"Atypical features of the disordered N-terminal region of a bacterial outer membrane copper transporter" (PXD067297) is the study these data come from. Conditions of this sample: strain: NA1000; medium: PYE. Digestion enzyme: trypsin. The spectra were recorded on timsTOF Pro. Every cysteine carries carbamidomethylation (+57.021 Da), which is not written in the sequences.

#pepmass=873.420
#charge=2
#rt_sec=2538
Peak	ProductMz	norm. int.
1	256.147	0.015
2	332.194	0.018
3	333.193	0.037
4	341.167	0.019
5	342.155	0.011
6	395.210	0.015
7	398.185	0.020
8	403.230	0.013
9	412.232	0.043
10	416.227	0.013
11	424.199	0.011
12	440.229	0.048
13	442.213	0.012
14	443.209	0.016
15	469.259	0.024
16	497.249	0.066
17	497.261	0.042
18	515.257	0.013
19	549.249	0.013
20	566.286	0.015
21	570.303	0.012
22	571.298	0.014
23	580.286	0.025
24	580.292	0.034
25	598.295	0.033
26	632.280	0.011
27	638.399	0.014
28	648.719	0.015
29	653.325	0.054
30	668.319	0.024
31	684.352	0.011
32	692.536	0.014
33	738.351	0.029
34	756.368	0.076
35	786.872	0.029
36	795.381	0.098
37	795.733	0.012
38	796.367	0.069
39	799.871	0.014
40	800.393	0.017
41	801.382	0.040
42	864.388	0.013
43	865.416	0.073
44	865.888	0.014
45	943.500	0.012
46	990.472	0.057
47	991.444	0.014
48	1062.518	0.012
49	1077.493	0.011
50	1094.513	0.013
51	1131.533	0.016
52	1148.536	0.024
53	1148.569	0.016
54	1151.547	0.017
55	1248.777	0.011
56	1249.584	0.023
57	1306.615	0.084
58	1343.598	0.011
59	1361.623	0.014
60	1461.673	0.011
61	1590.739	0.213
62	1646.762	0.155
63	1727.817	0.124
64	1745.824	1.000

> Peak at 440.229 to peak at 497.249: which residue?
A gap of 57.020 fits glycine (G), residue mass 57.021.

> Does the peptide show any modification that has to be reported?
Yes. Modification(s): oxidation to kynurenine on W9.

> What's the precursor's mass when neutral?
Applying (m/z − 1.00728) × 2 yields 1744.825 Da.

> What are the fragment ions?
{"332.194": "y3 +NAK", "403.230": "y4 +A", "566.286": "y5 +Y", "653.325": "y6 +S", "800.393": "y7 +F", "990.472": "y8 +W[Trp->Kynurenin]", "1148.536": "y10 +SA", "1249.584": "y11 +T", "1306.615": "y12 +G", "795.381": "y14^2 +PW", "1646.762": "y15 +G", "440.229": "b4", "497.249": "b5 +G", "598.295": "b6 +T", "756.368": "b8 +SA", "1343.598": "b12", "786.872": "y14-NH3^2", "580.286": "b6-H2O", "738.351": "b8-H2O", "412.232": "a4", "469.259": "a5", "570.303": "a6", "1745.824": "precursor", "398.185": "GPWG internal"}

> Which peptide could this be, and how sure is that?
- VGPWGTSAW[Trp->Kynurenin]FSYANAK (90%)

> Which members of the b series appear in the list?
b4, b5, b6, b8 and b12.